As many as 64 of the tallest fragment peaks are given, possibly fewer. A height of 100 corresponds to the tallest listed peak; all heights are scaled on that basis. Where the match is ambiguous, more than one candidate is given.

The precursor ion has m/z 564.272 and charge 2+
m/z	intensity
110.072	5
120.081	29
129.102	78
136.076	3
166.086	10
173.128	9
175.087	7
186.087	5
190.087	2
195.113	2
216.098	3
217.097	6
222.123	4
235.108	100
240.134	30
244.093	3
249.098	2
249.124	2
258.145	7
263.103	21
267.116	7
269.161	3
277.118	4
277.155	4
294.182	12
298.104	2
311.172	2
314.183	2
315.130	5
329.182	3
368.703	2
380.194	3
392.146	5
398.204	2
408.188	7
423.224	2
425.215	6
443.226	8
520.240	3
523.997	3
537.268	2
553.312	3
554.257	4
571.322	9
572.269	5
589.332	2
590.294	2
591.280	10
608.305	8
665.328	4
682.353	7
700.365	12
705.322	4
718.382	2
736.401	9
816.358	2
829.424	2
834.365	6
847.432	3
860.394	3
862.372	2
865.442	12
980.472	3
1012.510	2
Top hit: DFEKANEKF [near certain]
Share of listed intensity explained: 61%
From protein: Protein LSM14 homolog car-1 (car-1, Q9XW17)
Residues: 191-199
Observed mass: 1126.529 Da
Peak labels:
* 166.086 = y1
* 294.182 = y2
* 423.224 = y3
* 537.268 = y4
* 608.305 = y5
* 736.401 = y6
* 368.703 = y6++
* 865.442 = y7
* 1012.510 = y8
* 263.103 = b2
* 392.146 = b3
* 520.240 = b4
* 591.280 = b5
* 705.322 = b6
* 834.365 = b7
* 277.155 = y2-NH3
* 590.294 = y5-H2O
* 847.432 = y7-H2O
* 816.358 = b7-H2O
* 235.108 = a2
* 186.087 = int AN
* 216.098 = int NE-CO
* 240.134 = int EK-H2O
* 244.093 = int NE
* 249.124 = int FE-CO
* 258.145 = int EK
* 277.118 = int FE
* 311.172 = int EKA-H2O
* 314.183 = int KAN
* 315.130 = int ANE
* 329.182 = int EKA
* 443.226 = int EKAN
* 120.081 = F immonium

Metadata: Sample from Caenorhabditis elegans. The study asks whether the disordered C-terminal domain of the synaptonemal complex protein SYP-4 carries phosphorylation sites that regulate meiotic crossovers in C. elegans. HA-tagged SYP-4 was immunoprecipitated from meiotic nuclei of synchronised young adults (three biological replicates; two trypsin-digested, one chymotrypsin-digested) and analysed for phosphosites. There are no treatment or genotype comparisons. Sample conditions: strain: syp-4::ha(ie29); gfp::cosa-1(meIs8); genotype: HA-tagged SYP-4, GFP-tagged COSA-1; material: meiotic nuclei from germline; time: young adult (48 hours after L1); medium: peptone-enriched nematode growth medium with E. coli OP50; treatment: bait: anti-HA antibody (SYP-4::HA); extract: anti-HA immunoprecipitation, in-gel digestion. Protein digestion was performed with chymotrypsin.